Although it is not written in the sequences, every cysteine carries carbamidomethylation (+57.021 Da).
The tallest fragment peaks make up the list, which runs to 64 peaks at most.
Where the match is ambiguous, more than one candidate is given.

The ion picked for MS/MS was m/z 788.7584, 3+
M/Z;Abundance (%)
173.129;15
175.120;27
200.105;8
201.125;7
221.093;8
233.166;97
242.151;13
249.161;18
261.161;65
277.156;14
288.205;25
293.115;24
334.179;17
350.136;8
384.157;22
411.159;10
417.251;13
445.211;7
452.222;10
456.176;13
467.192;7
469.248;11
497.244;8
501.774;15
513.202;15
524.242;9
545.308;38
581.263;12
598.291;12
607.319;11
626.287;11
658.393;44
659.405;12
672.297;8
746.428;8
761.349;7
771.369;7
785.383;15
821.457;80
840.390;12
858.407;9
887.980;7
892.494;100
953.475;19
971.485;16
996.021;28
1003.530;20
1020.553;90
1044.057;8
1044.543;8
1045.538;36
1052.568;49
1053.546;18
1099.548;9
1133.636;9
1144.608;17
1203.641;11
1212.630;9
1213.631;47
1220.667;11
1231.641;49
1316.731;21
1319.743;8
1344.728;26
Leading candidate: FLITDRPSDVSIQAYLQELR (prob. 0.99)
PTMs: none
Formula: C106H170N28O33
Error: +2.1 ppm
Source protein: Uncharacterized protein (A0A8R2QU40)
Residues: 20-39
Measured neutral mass: 2363.253 Da
Order not fixed by the main ion series: F1-L2, T4-D5, P7-D9
Matched peaks:
y(1) +R: 175.120
y(2) +L: 288.205
y(3) +E: 417.251
y(4) +Q: 545.308
y(5) +L: 658.393
y(6) +Y: 821.457
y(7) +A: 892.494
y(8) +Q: 1020.553
y(9) +I: 1133.636
y(10) +S: 1220.667
y(11) +V: 1319.743
y(15)^2+: 887.980
y(17)^2+ +TD: 996.021
y(18)^2+ +I: 1052.568
b(2) +FL: 261.161
b(6): 746.428
b(9) +PSD: 1045.538
b(10) +V: 1144.608
b(11) +S: 1231.641
b(12) +I: 1344.728
y(8)-17: 1003.530
y(8)-18^2+: 501.774
y(10)-17: 1203.641
y(18)-17^2+: 1044.057
b(11)-18: 1213.631
b(11)-18^2+: 607.319
a(2): 233.166
a(12): 1316.731
internal SI-28: 173.129
internal QA: 200.105
internal SI: 201.125
internal IQ: 242.151
internal YL-28: 249.161
internal YL: 277.156

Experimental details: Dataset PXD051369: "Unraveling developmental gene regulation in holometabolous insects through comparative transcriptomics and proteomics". The sample derives from Bombyx mori. Recorded for this sample: material: whole animal; time: egg, freshly laid (white); stage: egg. Protein cleavage by trypsin. Recorded with HCD fragmentation (instrument: Orbitrap Exploris 480).